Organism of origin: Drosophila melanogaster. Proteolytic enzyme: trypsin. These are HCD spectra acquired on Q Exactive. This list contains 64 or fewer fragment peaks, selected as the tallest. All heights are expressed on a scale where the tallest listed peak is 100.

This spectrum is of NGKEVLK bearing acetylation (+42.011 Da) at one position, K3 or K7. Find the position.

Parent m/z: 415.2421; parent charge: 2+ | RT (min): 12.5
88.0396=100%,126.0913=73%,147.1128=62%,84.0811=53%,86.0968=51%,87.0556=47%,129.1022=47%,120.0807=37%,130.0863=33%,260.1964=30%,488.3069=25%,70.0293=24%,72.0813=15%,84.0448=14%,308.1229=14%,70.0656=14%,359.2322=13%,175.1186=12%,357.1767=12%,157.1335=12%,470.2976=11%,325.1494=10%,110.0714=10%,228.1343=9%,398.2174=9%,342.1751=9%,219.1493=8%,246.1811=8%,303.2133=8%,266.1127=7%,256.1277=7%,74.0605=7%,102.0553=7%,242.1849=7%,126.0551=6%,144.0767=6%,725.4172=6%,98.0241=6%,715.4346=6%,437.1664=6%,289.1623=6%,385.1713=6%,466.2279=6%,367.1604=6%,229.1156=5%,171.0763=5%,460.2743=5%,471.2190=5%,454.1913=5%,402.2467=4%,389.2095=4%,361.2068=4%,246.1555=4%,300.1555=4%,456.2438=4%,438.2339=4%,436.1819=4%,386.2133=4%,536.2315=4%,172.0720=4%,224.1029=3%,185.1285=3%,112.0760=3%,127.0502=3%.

On the basis of y1 at 147.1128, y2 at 260.1964 and y4 at 488.3069, the site that fits is K3, not K7. Site assignment: K3 (NGK(ac)EVLK).

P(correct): 0.90
Annotated peaks: immonium V (72.08); immonium E-H2O (84.04); immonium K-NH3 (84.08); immonium L/I (86.10); a1 (87.06); immonium E (102.06); immonium K(ac)-NH3 (126.09); y1-H2O (129.10); y1-NH3 (130.09); a2 (144.08); y1 (147.11); b2 (172.07); y2-H2O (242.18); y2 (260.20); b3-NH3 (325.15); b3 (342.18); int. GK(ac)E (357.18); b4-NH3 (454.19); int. GK(ac)EV (456.24); y4-H2O (470.30); b4 (471.22); y4 (488.31); y6 (715.43)